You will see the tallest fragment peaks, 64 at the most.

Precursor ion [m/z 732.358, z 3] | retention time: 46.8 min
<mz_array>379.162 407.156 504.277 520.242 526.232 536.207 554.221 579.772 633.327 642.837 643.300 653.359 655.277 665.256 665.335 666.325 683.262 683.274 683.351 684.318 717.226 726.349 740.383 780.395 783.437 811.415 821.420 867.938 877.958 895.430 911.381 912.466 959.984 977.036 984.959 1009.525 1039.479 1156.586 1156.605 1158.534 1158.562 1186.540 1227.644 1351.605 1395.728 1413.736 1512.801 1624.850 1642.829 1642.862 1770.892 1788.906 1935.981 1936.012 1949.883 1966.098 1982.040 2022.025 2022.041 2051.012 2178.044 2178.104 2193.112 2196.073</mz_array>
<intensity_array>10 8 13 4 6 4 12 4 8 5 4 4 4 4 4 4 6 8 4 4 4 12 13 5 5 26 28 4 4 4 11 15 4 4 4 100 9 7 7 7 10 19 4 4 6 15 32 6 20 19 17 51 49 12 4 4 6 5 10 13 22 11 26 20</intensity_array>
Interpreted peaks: y9 at 1009.525; y15 at 1788.906; y16 at 1935.981; y13 at 1512.801; y14^2+ at 821.420; y7 at 811.415; b10 at 1186.540; y15-H2O at 1770.892; y12 at 1413.736; y8 at 912.466; y6 at 740.383; y17 at 2051.012; precursor-H2O^3+ at 726.349; b5 at 554.221; b8 at 911.381; a4 at 379.162; b9 at 1039.479; b4 at 407.156; y10 at 1156.586; y12-H2O at 1395.728; a5 at 526.232; b6 at 683.262; y11^2+ at 642.837; b5-H2O at 536.207; y8-NH3 at 895.430; b9^2+ at 520.242; b12-NH3^2+ at 684.318; b6-H2O at 665.256; a6 at 655.277; y16-NH3^2+ at 959.984; y5 at 653.359
Best candidate: SGDFFEVEKFPTASYEITK (0.99)
Mods: none
Molecular formula: C102H147N21O33
Calculated mass: 2194.0470 Da
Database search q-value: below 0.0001
Measured neutral mass: 2194.052 Da
Order not shown by the fragments: S1-G2, Y15-K19

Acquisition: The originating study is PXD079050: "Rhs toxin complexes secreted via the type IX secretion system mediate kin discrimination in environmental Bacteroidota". The material is from Chryseobacterium nematophagum. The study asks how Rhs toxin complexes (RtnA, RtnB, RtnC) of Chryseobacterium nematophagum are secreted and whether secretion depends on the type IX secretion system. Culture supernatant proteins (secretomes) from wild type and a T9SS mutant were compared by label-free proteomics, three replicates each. Sample details: material: culture supernatant (secreted proteins); time: overnight culture; extract: TCA precipitation. The proteins were cleaved with trypsin. These spectra were measured on timsTOF HT.